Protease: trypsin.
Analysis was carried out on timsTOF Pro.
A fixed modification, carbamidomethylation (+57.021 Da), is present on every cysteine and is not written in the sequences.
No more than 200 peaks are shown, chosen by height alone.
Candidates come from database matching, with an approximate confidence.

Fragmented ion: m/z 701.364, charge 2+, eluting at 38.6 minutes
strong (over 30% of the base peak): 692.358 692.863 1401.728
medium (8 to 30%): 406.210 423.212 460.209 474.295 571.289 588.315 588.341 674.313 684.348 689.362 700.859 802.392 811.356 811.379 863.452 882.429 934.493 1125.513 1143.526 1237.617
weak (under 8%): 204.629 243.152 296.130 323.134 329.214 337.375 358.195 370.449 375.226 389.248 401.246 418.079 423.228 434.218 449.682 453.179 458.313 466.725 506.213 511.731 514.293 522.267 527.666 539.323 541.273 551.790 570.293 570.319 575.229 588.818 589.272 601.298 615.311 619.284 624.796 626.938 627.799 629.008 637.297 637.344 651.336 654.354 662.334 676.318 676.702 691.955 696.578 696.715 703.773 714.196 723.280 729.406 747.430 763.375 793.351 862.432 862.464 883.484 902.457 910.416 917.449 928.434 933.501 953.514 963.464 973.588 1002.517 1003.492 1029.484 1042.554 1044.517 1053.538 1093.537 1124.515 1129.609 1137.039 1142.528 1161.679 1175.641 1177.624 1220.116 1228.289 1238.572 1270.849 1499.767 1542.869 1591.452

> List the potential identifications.
EPNKADSSVVDIK
Estimated probability: 0.99

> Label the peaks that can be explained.
  323.134 b3-H2O
  358.195 y3-NH3
  375.226 y3
  423.212 y8-NH3++
  474.295 y4
  522.267 b5-H2O
  588.315 y11++
  588.818 y11++ iso1
  637.297 b6-H2O
  692.358 p-H2O++
  692.863 p-H2O++ iso1
  729.406 y7-H2O
  747.430 y7
  811.356 b8-H2O
  862.464 y8
  910.416 b9-H2O
  928.434 b9
  933.501 y9
  1124.515 b11-H2O
  1125.513 b11-NH3
  1142.528 b11
  1175.641 y11
  1237.617 b12-H2O
  1238.572 b12-NH3
  1401.728 p